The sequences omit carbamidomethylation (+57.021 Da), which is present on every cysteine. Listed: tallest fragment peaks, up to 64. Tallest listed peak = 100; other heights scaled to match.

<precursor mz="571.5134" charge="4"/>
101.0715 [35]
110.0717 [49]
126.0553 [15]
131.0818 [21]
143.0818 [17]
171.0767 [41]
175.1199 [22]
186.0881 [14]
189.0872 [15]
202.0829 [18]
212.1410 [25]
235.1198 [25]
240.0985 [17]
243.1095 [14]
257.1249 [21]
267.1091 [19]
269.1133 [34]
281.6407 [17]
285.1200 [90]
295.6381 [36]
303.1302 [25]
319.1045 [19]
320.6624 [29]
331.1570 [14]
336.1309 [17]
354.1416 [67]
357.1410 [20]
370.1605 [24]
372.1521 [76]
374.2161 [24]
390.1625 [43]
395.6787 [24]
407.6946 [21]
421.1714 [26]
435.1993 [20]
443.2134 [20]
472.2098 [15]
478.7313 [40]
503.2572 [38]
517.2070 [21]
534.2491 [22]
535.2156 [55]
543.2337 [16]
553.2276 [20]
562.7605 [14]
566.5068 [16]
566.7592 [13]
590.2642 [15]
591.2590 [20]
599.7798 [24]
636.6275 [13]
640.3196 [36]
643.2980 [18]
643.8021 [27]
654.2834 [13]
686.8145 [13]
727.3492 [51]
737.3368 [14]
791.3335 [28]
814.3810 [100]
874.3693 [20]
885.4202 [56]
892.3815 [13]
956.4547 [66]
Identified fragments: 175.1199 -> y1, 374.2161 -> y3, 503.2572 -> y4, 640.3196 -> y5, 320.6624 -> y5 2+, 727.3492 -> y6, 814.3810 -> y7, 407.6946 -> y7 2+, 885.4202 -> y8, 443.2134 -> y8 2+, 956.4547 -> y9, 478.7313 -> y9 2+, 599.7798 -> y12 2+, 643.2980 -> y13 2+, 686.8145 -> y14 2+, 737.3368 -> y15 2+, 534.2491 -> b10-H2O 2+, 562.7605 -> b11-H2O 2+, 202.0829 -> internal SGG, 243.1095 -> internal GGQ, 257.1249 -> internal GQA, 336.1309 -> internal SHE-H2O, 354.1416 -> internal SHE, 101.0715 -> immonium Q, 110.0717 -> immonium H, 643.8021 -> y13 2+ M+1
Possible identities:
1) [+42.0106]-SGTRHTQTSSGGQAASSHEQAR	strong, 90%
Modifications: acetylation on the N-terminus; Molecular formula: C88H143N35O37; Calculated mass: 2282.0384 Da; Intensity explained: 47%; Organism: Homo sapiens; Measured neutral mass: 2282.024 Da; Order taken from the database: S1-Q7, G11-Q13, Q20-A21

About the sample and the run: Species of origin: Homo sapiens. Conditions of this sample: material: stimulated saliva; extract: LysC and trypsin digest; method: nano-LC C18 reversed phase, Q Exactive HF, top12 DDA HCD. The experiment used HCD for fragmentation.